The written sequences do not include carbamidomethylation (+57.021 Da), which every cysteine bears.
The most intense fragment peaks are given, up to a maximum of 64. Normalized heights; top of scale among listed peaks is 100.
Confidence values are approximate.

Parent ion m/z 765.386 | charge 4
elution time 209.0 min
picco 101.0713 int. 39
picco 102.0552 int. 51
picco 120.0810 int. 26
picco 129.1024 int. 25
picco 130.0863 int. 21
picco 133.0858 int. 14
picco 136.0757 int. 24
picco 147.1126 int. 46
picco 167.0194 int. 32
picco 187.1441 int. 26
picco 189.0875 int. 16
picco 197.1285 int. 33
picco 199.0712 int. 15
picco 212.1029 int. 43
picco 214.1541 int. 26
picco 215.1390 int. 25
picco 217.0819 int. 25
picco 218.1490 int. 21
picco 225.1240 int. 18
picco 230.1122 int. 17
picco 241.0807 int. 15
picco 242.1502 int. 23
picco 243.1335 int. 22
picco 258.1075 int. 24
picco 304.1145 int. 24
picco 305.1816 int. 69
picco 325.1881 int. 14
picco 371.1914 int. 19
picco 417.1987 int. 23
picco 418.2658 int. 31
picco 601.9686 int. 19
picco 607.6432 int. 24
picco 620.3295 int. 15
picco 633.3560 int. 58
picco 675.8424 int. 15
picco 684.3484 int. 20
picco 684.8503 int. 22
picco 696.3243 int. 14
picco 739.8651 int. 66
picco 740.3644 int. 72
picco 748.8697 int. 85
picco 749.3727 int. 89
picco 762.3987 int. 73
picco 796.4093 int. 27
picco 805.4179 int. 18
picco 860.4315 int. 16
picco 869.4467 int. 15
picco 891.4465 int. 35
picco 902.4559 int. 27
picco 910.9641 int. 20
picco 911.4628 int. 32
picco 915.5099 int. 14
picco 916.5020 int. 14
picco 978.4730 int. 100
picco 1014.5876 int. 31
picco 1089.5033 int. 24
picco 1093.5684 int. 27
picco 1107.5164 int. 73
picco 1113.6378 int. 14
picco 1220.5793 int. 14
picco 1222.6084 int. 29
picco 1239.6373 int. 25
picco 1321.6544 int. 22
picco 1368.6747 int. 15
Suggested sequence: QLEDNIQRLEQEIQTLESEESQISAK
Conf.: almost certain
Lower-ranked matches: none
PTMs: none
Calculated mass: 3057.5102 Da
Bonds covered: 16 of 25
Species: Homo sapiens
Interpreted peaks: 147.11 = y1, 218.15 = y2, 305.18 = y3, 418.27 = y4, 633.36 = y6, 762.40 = y7, 891.45 = y8, 978.47 = y9, 1107.52 = y10, 1321.65 = y12, 242.15 = b2, 371.19 = b3, 1239.64 = b10, 684.35 = b11++, 748.87 = b12++, 805.42 = b13++, 869.45 = b14++, 129.10 = y1-H2O, 130.09 = y1-NH3, 1089.50 = y10-H2O, 225.12 = b2-NH3, 696.32 = b6-NH3, 1093.57 = b9-NH3, 1222.61 = b10-NH3, 675.84 = b11-NH3++, 739.87 = b12-H2O++, 740.36 = b12-NH3++, 796.41 = b13-H2O++, 860.43 = b14-H2O++, 910.96 = b15-H2O++, 1368.67 = b23-H2O++, 101.07 = a1, 214.15 = a2, 187.14 = TL-CO internal, 197.13 = TL-H2O internal, 199.07 = ES-H2O internal, 212.10 = QT-H2O internal, 215.14 = TL internal, 217.08 = ES internal, 230.11 = QT internal, 243.13 = LE internal, 258.11 = EQ internal, 102.06 = imm E, 684.85 = b11++ M+1, 749.37 = b12++ M+1, 911.46 = b15-H2O++ M+1
Probably co-isolated: STDLVVEAIVENLK/2 at m/z 765.42, with 189.09 = b2, 304.11 = b3, 417.20 = b4, 915.51 = y8, 1014.59 = y9

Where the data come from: The specimen is from Homo sapiens. Enzymatic digestion was performed using trypsin. Fragmentation technique: HCD.